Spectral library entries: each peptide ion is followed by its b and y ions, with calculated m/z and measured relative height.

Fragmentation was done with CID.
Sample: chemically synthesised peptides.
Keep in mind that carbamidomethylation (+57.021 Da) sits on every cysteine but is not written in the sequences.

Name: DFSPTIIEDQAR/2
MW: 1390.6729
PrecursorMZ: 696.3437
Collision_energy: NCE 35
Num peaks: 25
246.156 16 y2+
263.103 76 b2+
350.135 125 b3+
366.188 2 y6++
374.215 34 y3+
422.730 1 y7++
447.187 8 b4+
473.254 9 y8++
489.242 131 y4+
521.780 999 y9++
548.235 35 b5+
565.296 622 y10++
618.284 313 y5+
638.830 20 y11++
661.319 287 b6+
731.368 742 y6+
774.403 133 b7+
844.452 102 y7+
903.446 62 b8+
945.500 53 y8+
1018.473 16 b9+
1042.553 491 y9+
1129.585 177 y10+
1146.531 14 b10+
1217.568 43 b11+

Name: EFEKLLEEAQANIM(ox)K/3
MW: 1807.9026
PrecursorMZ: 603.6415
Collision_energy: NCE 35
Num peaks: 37
204.120 2 y3++
261.141 13 y4++
277.118 16 b2+
294.148 106 y2+
296.660 18 y5++
360.689 75 y6++
380.716 2 b6++
396.208 121 y7++
406.161 5 b3+
407.232 79 y3+
445.237 8 b7++
460.729 58 y8++
509.758 39 b8++
521.275 414 y4+
525.250 149 y9++
534.256 7 b4+
545.277 114 b9++
592.312 999 y5+
609.306 9 b10++
638.334 12 y11++
644.825 171 b11++
647.340 3 b5+
702.382 76 y12++
720.371 447 y6+
758.388 77 b13++
760.424 38 b6+
766.903 102 y13++
791.408 98 y7+
831.906 124 b14++
889.467 28 b7+
920.451 28 y8+
1018.509 30 b8+
1049.493 10 y9+
1089.546 28 b9+
1217.605 3 b10+
1288.642 1 b11+
1515.769 1 b13+

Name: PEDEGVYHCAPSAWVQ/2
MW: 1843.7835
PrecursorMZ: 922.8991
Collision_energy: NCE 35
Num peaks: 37
342.130 66 b3+
432.224 46 y3+
464.196 1 b8++
471.172 45 b4+
503.261 10 y4+
528.194 16 b5+
528.240 16 y9++
544.211 1 b9++
579.730 5 b10++
590.293 3 y5+
627.262 56 b6+
628.256 26 b11++
659.306 3 y11++
671.772 17 b12++
687.346 273 y6+
707.291 167 b13++
752.338 18 y13++
758.383 71 y7+
790.325 48 b7+
800.330 762 b14++
849.865 999 b15++
874.373 5 y15++
927.384 25 b8+
1055.473 108 y9+
1087.415 87 b9+
1158.452 509 b10+
1218.536 91 y10+
1255.505 22 b11+
1317.604 10 y11+
1342.537 40 b12+
1374.626 43 y12+
1413.574 212 b13+
1503.669 30 y13+
1599.653 146 b14+
1618.695 11 y14+
1698.722 53 b15+
1747.738 1 y15+